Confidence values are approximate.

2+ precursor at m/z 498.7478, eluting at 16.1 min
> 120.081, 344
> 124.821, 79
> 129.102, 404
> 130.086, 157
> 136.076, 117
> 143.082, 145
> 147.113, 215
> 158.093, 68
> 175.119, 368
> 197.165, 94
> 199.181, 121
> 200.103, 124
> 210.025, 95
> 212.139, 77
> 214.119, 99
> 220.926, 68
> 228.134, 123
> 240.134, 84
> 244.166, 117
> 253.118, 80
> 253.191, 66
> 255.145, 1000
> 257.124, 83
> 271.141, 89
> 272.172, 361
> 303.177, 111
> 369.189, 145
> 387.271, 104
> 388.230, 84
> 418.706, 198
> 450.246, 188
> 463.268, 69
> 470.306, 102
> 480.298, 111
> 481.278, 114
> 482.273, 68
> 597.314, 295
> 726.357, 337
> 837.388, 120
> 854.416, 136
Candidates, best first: {"AAQEFFQR": 0.99}
Calculated monoisotopic mass: 995.4825 Da | Mass error: -1.4 ppm | Matched intensity: 35% | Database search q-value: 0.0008 | Protein match: Probable arginine--tRNA ligase, mitochondrial (RARS2, Q5T160) | Precursor neutral mass: 995.481 Da | Order not shown by the fragments: none
Labelled peaks:
> 120.081, 344 "imm(F)"
> 124.821, 79 "?"
> 129.102, 404 "?"
> 130.086, 157 "?"
> 136.076, 117 "?"
> 143.082, 145 "b2+"
> 147.113, 215 "?"
> 158.093, 68 "y1-NH3+"
> 175.119, 368 "y1+"
> 197.165, 94 "?"
> 199.181, 121 "?"
> 200.103, 124 "?"
> 210.025, 95 "?"
> 212.139, 77 "?"
> 214.119, 99 "?"
> 220.926, 68 "?"
> 228.134, 123 "?"
> 240.134, 84 "?"
> 244.166, 117 "?"
> 253.118, 80 "?"
> 253.191, 66 "?"
> 255.145, 1000 "?"
> 257.124, 83 "?"
> 271.141, 89 "b3+"
> 272.172, 361 "?"
> 303.177, 111 "y2+"
> 369.189, 145 "?"
> 387.271, 104 "?"
> 388.230, 84 "?"
> 418.706, 198 "y6-H2O++"
> 450.246, 188 "y3+"
> 463.268, 69 "?"
> 470.306, 102 "?"
> 480.298, 111 "?"
> 481.278, 114 "?"
> 482.273, 68 "?"
> 597.314, 295 "y4+"
> 726.357, 337 "y5+"
> 837.388, 120 "y6-NH3+"
> 854.416, 136 "y6+"

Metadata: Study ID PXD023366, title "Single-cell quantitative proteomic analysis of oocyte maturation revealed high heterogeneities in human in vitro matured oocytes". In terms of species, the sample is from Homo sapiens. Experimental condition: material: oocyte (single cell); time: metaphase II; treatment: in vitro maturation. Digestion of the proteins employed trypsin. Data were collected with HCD fragmentation on Q Exactive HF.